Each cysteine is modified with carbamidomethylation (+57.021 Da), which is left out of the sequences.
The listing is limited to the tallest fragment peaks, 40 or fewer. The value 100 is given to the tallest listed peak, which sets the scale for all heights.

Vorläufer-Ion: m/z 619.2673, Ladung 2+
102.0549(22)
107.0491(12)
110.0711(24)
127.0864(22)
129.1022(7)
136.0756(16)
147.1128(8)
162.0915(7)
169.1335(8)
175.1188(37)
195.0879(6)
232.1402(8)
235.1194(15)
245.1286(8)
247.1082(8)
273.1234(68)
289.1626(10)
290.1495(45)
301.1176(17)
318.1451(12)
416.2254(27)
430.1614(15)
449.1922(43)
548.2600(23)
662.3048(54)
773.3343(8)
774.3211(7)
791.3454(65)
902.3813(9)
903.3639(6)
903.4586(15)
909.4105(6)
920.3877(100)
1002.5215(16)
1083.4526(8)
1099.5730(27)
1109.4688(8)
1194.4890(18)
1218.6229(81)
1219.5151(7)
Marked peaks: 175.1188 y1, 289.1626 y2, 449.1922 y3, 548.2600 y4, 662.3048 y5, 791.3454 y6, 920.3877 y7, 1083.4526 y8, 318.1451 b2, 773.3343 y6-H2O, 774.3211 y6-NH3, 902.3813 y7-H2O, 903.3639 y7-NH3, 301.1176 b2-NH3, 430.1614 b3-NH3, 127.0864 a1, 290.1495 a2, 102.0549 immonium E, 136.0756 immonium Y
Ranking:
* [Delta:H(2)C(2)]-QYEENVCNR (confidence 0.80)
* something unlisted (confidence 0.20)

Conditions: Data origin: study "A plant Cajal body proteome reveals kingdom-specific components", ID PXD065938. The origin of the sample is Nicotiana benthamiana. Formaldehyde-fixed leaves; FANS then FAPS of CoilinA-GFP particles, ultracentrifugation; or TurboID biotin labelling with streptavidin enrichment. SDS-PAGE in-gel digestion, C18 StageTips; nanoLC-MS/MS on Exploris 480 (top20 HCD) or Q Exactive HF (top7). The sample: material: leaf nuclear fractions and isolated Cajal bodies; extract: fluorescence-activated sorted nuclei and particles, crosslink reversed; method: label-free, Orbitrap Exploris 480, top20 HCD; pooled peak list. The protease here was trypsin. Processing: isotope clusters collapsed and converted to charge 1; other peaks left as measured.